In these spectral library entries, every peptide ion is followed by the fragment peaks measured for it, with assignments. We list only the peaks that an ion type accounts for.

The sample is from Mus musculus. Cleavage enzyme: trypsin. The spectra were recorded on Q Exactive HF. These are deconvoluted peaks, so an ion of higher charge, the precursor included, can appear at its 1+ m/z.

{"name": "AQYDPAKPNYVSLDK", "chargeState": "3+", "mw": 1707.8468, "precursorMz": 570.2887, "mzs": [1231.67, 935.48, 1509.76, 200.10, 183.08, 1063.58, 297.19, 1346.70, 147.11, 1620.79, 462.26, 169.10, 262.14, 212.10, 200.14, 375.17, 284.12, 141.10, 468.25, 213.09, 1619.81, 561.32, 671.35], "intensities": [1.00, 0.64, 0.38, 0.33, 0.22, 0.22, 0.16, 0.13, 0.11, 0.10, 0.10, 0.07, 0.07, 0.07, 0.05, 0.05, 0.05, 0.05, 0.04, 0.03, 0.03, 0.03, 0.02], "label": ["y11", "y8", "y13", "b2", "b2-NH3", "y9", "internal PAK", "y12", "y1", "y14-NH3", "y4", "internal PA", "y2", "internal PN", "internal AK", "internal PNY", "internal DPA", "internal PA-CO", "y8++", "internal DP", "y14-H2O", "y5", "internal PAKPNY"]}
Confidence: 99%

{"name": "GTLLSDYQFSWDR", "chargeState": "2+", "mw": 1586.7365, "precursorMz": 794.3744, "mzs": [1203.51, 254.15, 1316.59, 1001.45, 1116.47, 710.32, 272.16, 838.38, 563.26, 175.12, 1186.49, 357.25, 1185.50, 385.24, 290.15, 201.12, 159.09, 459.20, 141.07], "intensities": [1.00, 0.48, 0.26, 0.25, 0.23, 0.16, 0.14, 0.13, 0.12, 0.09, 0.04, 0.03, 0.02, 0.02, 0.01, 0.01, 0.01, 0.01, 0.01], "label": ["y9", "b3-H2O", "y10", "y7", "y8", "y5", "b3", "y6", "y4", "y1", "y9-NH3", "a4", "y9-H2O", "b4", "y2", "internal LS", "imm(W)", "y3-NH3", "b2-H2O"]}
Confidence: 99%

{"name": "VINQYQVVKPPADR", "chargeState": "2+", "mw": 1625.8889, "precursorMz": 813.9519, "mzs": [1626.90, 555.29, 1414.75, 1172.64, 782.45, 683.38, 881.52, 1009.58, 175.12, 243.11, 185.16, 618.32, 458.23, 455.26, 537.28, 213.16, 327.20, 944.52, 642.34, 406.17, 805.44, 528.30], "intensities": [1.00, 0.73, 0.26, 0.20, 0.17, 0.15, 0.13, 0.11, 0.10, 0.08, 0.06, 0.04, 0.03, 0.03, 0.02, 0.02, 0.02, 0.02, 0.02, 0.02, 0.02, 0.01], "label": ["p", "y5", "y12", "y10", "y7", "y6", "y8", "y9", "y1", "internal NQ", "a2", "b5", "y4", "b4", "y5-H2O", "b2", "b3", "b8", "y11-NH3++", "internal NQY", "p-NH3++", "b9-NH3++"]}
Confidence: 99%

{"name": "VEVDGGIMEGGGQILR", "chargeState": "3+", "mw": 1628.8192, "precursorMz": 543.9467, "mzs": [700.41, 829.45, 201.12, 643.39, 811.44, 229.12, 175.12, 401.29, 960.49, 261.09, 586.37, 670.34, 230.08, 557.26, 642.34, 343.16, 300.13, 288.20, 233.10, 199.18, 801.38, 329.14, 512.32, 227.18], "intensities": [1.00, 0.38, 0.21, 0.17, 0.16, 0.16, 0.15, 0.13, 0.12, 0.09, 0.08, 0.08, 0.05, 0.04, 0.04, 0.04, 0.03, 0.03, 0.03, 0.02, 0.02, 0.02, 0.02, 0.02], "label": ["y7", "y8", "a2", "y6", "y8-H2O", "b2", "y1", "y3", "y9", "internal ME", "y5", "b7", "internal DGG", "b6", "a7", "internal DGGI", "internal GGGQ", "y2", "internal ME-CO", "internal IL-CO", "b8", "internal VDGG", "y4-NH3", "internal IL"]}
Confidence: 99%